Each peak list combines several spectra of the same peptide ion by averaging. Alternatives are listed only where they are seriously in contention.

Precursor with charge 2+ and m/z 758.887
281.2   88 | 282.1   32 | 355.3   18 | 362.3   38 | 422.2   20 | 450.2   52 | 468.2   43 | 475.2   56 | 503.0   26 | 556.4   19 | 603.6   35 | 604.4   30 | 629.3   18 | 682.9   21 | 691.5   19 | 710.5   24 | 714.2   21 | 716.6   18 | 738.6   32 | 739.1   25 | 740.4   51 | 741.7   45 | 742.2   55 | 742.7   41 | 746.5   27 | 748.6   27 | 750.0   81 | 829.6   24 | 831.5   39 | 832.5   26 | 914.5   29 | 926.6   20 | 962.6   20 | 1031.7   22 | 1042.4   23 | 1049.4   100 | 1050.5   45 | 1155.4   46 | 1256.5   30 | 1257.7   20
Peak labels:
y3 +TNK	362.3
y4 +L	475.2
y5 +Q	603.6
y6 +L	716.6
y7 +D	831.5
y8 +M	962.6
y9 +S	1049.4
b4	355.3
b5 +I	468.2
b9	914.5
b10 +Q	1042.4
b11 +L	1155.4
b12 +T	1256.5
b5-H2O	450.2
precursor-H2O++	750.0
y7 isotope	832.5
y9 isotope	1050.5
b12 isotope	1257.7
Peptide candidates:
1) Q[-17.0265]VGSISMDLQLTNK (confident)
Monoisotopic mass: 1515.7603 Da
Explained intensity: 51%
Source protein: AP-1 complex subunit beta-1 (Ap1b1, P52303)
Protein positions: 744-757
Order taken from the database: Q1-S4, N13-K14

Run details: Organism of origin: Rattus norvegicus. The peptide ions were fragmented by CID. Expect fragment mass errors of up to 0.5 m/z.